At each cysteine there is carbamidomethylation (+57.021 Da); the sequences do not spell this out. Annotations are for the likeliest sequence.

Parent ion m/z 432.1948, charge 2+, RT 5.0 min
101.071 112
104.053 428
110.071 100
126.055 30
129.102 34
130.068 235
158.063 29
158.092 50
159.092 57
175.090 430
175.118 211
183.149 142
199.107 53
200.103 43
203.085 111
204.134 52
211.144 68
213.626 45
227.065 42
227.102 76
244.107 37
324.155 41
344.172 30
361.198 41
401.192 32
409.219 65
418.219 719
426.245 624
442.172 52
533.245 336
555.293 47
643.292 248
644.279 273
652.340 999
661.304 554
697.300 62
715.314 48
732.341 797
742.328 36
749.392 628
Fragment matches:
| m/z | ion |
|---|---|
| 175.118 | y1 +R |
| 361.198 | y2 +W |
| 418.219 | y3 +G |
| 533.245 | y4 +D |
| 661.304 | y5 +Q |
| 732.341 | y6 +A |
| 203.085 | b2 +MA |
| 158.092 | y1-NH3 |
| 344.172 | y2-NH3 |
| 401.192 | y3-NH3 |
| 643.292 | y5-H2O |
| 644.279 | y5-NH3 |
| 715.314 | y6-NH3 |
| 175.090 | a2 |
| 200.103 | internal AQ |
| 244.107 | internal GW |
| 101.071 | imm Q |
| 104.053 | imm M |
| 159.092 | imm W |
Plausible peptides:
1. MAQDGWR (confident, 99%)
Chemical formula: C36H54N12O11S
Precursor error: -0.6 ppm
Intensity explained: 57%
Bond coverage: 6 of 6
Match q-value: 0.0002

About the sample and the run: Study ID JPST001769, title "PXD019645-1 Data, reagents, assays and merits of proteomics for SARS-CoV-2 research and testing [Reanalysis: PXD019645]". Cell line proteomes, likely fractionated for deep coverage and in part stable isotope labelled; LC-MS/MS on Orbitrap Fusion Lumos; reprocessed with MaxQuant. Protein digestion was performed with trypsin. Mass spectrometer: Orbitrap Fusion Lumos.